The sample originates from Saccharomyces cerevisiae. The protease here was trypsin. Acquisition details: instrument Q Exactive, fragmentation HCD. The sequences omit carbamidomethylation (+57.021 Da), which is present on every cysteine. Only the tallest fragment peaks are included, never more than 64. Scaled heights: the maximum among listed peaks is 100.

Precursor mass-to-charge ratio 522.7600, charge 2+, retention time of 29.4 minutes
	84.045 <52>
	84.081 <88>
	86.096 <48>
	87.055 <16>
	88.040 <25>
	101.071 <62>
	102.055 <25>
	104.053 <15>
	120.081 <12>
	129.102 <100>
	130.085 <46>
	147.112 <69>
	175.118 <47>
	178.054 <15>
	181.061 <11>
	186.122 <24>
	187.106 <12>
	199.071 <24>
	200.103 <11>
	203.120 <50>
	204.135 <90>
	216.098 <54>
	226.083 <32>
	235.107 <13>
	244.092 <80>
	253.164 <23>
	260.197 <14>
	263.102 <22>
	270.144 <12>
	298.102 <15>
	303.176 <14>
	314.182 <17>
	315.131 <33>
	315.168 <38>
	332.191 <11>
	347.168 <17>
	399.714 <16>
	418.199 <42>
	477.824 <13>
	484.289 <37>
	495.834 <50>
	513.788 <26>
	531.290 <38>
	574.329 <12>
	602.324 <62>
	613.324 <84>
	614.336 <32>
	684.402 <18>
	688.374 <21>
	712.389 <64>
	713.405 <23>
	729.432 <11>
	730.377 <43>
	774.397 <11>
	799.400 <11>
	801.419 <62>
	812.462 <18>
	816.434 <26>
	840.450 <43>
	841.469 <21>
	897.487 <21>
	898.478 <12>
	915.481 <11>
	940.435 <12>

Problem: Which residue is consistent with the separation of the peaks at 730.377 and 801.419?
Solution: A gap of 71.042 fits alanine (A), residue mass 71.037.

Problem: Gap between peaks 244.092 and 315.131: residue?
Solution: The gap equals 71.039 and corresponds to alanine (A), which has a residue mass of 71.037.

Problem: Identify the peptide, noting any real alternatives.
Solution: NEAQAIAGDR
Confidence: 90%

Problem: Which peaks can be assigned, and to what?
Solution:
175.118	y1
347.168	y3
418.199	y4
531.290	y5
602.324	y6
730.377	y7
801.419	y8
244.092	b2
315.131	b3
226.083	b2-H2O
298.102	b3-NH3
87.055	a1
216.098	a2
84.045	imm. E-H2O
86.096	imm. L/I
88.040	imm. D
101.071	imm. Q
102.055	imm. E

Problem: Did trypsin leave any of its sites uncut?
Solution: The peptide contains none.

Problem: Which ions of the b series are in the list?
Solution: b2 and b3.

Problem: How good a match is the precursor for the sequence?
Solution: m/z (calc) = 522.7571; error = +5.6 ppm.